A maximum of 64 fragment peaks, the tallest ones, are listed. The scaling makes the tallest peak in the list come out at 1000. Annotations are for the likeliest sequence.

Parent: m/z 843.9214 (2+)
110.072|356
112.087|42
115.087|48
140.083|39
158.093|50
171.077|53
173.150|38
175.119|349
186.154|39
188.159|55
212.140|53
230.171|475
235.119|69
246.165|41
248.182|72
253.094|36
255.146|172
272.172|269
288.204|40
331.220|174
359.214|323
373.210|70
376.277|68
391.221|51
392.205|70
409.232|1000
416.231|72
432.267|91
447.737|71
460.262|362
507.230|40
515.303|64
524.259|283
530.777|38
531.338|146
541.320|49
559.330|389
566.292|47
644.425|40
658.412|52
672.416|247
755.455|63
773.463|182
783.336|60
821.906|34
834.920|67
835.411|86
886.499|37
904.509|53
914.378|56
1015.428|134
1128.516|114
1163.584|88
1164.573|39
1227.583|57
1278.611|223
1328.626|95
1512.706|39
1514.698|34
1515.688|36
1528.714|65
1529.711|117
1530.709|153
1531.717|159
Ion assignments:
| m/z | ion |
|---|---|
| 175.119 | y1+ +R |
| 272.172 | y2+ +P |
| 409.232 | y3+ +H |
| 524.259 | y4+ +D |
| 783.336 | y7+ +SGD |
| 914.378 | y8+ +M |
| 1015.428 | y9+ +T |
| 1128.516 | y10+ +I |
| 1227.583 | y11+ +V |
| 1328.626 | y12+ +T |
| 359.214 | b1+ +[TMT6plex]-E |
| 460.262 | b2+ +T |
| 559.330 | b3+ +V |
| 672.416 | b4+ +I |
| 773.463 | b5+ +T |
| 904.509 | b6+ +M |
| 1163.584 | b9+ +SGD |
| 1278.611 | b10+ +D |
| 158.093 | y1-NH3+ |
| 255.146 | y2-NH3+ |
| 391.221 | y3-H2O+ |
| 392.205 | y3-NH3+ |
| 507.230 | y4-NH3+ |
| 541.320 | b3-H2O+ |
| 755.455 | b5-H2O+ |
| 886.499 | b6-H2O+ |
| 331.220 | a1+ |
| 432.267 | a2+ |
| 531.338 | a3+ |
| 834.920 | prec-H2O++ |
| 835.411 | prec-NH3++ |
| 235.119 | HP internal |
| 253.094 | DH internal |
| 110.072 | imm. H |
| 112.087 | imm. R-NH3 |
| 230.171 | cleaved tag |
Interpretation: [TMT6plex]-ETVITMSGDDHPR
Confidence: almost certain
Calculated monoisotopic mass: 1685.8246 Da
Share of listed intensity explained: 79%
Source protein: Prolow-density lipoprotein receptor-related protein 1 (LRP1, Q07954)
Protein's organism: Homo sapiens
Residues whose order the peaks leave open: S7-D9

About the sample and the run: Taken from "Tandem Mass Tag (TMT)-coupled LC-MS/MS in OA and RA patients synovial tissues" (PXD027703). Sample from Homo sapiens. Conditions of this sample: run type: fraction series; material: synovial tissue; mixed groups: rheumatoid arthritis pools and osteoarthritis pools; extract: high pH reversed-phase peptide fraction. Enzyme used for proteolysis: trypsin. Run on Q Exactive, fragmented with HCD.